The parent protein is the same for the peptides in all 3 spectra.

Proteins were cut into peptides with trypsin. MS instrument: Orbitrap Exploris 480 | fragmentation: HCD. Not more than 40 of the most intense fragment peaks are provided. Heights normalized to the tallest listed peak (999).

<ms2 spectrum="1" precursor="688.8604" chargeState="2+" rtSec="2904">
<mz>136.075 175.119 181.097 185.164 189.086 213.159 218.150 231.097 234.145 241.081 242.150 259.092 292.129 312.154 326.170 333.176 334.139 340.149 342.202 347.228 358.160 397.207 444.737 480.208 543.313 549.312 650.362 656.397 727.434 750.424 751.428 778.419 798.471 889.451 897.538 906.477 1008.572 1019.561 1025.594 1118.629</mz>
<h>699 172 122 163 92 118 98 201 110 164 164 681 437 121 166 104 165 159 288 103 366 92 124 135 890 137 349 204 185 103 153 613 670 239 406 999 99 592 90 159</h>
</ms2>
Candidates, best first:
1. EEVIQQTFNLR	secure
Fragment annotation:
| m/z | ion |
|---|---|
| 175.119 | y1 |
| 549.312 | y4 |
| 650.362 | y5 |
| 778.419 | y6 |
| 906.477 | y7 |
| 1019.561 | y8 |
| 1118.629 | y9 |
| 259.092 | b2 |
| 358.160 | b3 |
| 889.451 | y7-NH3 |
| 444.737 | y7-H2O++ |
| 241.081 | b2-H2O |
| 340.149 | b3-H2O |
| 231.097 | a2 |
| 185.164 | internal VI-CO |
| 213.159 | internal VI |
| 242.150 | internal IQ |
| 342.202 | internal EVI |

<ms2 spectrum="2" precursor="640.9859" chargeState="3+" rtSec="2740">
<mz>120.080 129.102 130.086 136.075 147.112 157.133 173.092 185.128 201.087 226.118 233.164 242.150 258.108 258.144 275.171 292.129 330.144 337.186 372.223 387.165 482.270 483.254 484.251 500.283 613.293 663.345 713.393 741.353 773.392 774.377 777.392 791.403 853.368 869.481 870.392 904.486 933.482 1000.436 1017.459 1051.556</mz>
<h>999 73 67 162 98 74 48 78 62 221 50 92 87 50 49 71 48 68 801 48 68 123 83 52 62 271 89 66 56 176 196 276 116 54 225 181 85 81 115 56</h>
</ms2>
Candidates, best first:
1. LAGNQEQEFLQYQPQK	secure
Fragment annotation:
| m/z | ion |
|---|---|
| 147.112 | y1 |
| 275.171 | y2 |
| 372.223 | y3 |
| 500.283 | y4 |
| 663.345 | y5 |
| 791.403 | y6 |
| 904.486 | y7 |
| 1051.556 | y8 |
| 185.128 | b2 |
| 242.150 | b3 |
| 484.251 | b5 |
| 613.293 | b6 |
| 741.353 | b7 |
| 870.392 | b8 |
| 1017.459 | b9 |
| 129.102 | y1-H2O |
| 130.086 | y1-NH3 |
| 258.144 | y2-NH3 |
| 482.270 | y4-H2O |
| 483.254 | y4-NH3 |
| 774.377 | y6-NH3 |
| 853.368 | b8-NH3 |
| 1000.436 | b9-NH3 |
| 157.133 | a2 |
| 226.118 | internal QP |
| 258.108 | internal QE |
| 292.129 | internal QY |
| 120.080 | imm. F |
| 136.075 | imm. Y |

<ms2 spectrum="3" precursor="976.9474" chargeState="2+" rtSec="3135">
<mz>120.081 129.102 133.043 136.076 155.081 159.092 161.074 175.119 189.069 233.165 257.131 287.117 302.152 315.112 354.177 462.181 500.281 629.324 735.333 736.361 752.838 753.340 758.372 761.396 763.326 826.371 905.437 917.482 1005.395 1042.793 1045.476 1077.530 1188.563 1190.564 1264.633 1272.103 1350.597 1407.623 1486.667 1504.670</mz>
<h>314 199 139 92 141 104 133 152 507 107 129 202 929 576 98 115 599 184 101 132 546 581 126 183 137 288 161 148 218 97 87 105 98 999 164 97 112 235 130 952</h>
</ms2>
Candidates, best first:
1. GMIFPGC[Carbamidomethyl]PSTFEEPQQK	secure
Fragment annotation:
| m/z | ion |
|---|---|
| 500.281 | y4 |
| 629.324 | y5 |
| 758.372 | y6 |
| 905.437 | y7 |
| 1190.564 | y10 |
| 1350.597 | y11 |
| 1407.623 | y12 |
| 1504.670 | y13 |
| 752.838 | y13++ |
| 826.371 | y14++ |
| 189.069 | b2 |
| 302.152 | b3 |
| 763.326 | b7 |
| 129.102 | y1-H2O |
| 1486.667 | y13-H2O |
| 161.074 | a2 |
| 735.333 | a7 |
| 155.081 | internal PG |
| 315.112 | internal PGC[Carbamidomethyl] |
| 354.177 | internal PQQ |
| 462.181 | internal FPGC[Carbamidomethyl] |
| 120.081 | imm. F |
| 133.043 | imm. C(cam) |
| 753.340 | y13++ isotope |

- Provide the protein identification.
  Glycinin G3 (GY3, P11828, Glycine max).

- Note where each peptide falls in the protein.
  GMIFPGCPSTFEEPQQK (101-117), LAGNQEQEFLQYQPQK (181-196), EEVIQQTFNLR (443-453).

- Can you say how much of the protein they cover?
  44 of 481 residues; coverage 9%.